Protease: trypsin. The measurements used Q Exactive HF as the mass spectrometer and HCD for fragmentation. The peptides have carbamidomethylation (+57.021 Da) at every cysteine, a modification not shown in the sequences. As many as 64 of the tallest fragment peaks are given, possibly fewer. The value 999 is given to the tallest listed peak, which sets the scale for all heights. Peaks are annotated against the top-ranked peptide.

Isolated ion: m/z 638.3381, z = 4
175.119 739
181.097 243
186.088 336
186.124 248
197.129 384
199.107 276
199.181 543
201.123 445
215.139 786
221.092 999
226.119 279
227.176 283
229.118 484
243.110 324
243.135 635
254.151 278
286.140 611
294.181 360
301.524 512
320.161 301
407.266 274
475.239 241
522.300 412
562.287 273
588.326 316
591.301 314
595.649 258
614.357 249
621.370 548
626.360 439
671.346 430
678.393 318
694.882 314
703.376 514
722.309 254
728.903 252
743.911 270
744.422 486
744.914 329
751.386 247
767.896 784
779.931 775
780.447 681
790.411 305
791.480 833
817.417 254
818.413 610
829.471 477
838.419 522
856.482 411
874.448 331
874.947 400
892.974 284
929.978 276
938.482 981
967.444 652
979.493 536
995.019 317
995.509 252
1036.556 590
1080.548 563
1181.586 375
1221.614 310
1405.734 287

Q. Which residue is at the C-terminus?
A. That is lysine (K).

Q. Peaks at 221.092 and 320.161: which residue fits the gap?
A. Here the gap is 99.069, a match for valine (V) with its residue mass of 99.068.

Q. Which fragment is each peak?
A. b2 at 221.092 | internal GAN at 243.110 | internal GVE at 286.140 | y2 at 294.181 | b3 at 320.161 | y3 at 407.266 | y4 at 522.300 | b5 at 562.287 | y5 at 678.393 | y12^2 at 703.376 | y13^2 at 767.896 | y15^2 at 874.448 | y15^2+i at 874.947 | y17-NH3^2 at 929.978 | y17^2 at 938.482 | y8 at 979.493 | y18^2 at 995.019 | y10 at 1221.614 | y12 at 1405.734

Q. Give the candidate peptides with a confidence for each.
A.
- YGVELIGANVEAINKGEDRDLFK (prob. 99%)

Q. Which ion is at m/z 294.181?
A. m/z 294.181 is due to y2, that is, the last 2 residues (FK), charge 1+.

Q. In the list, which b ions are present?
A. b2, b3 and b5.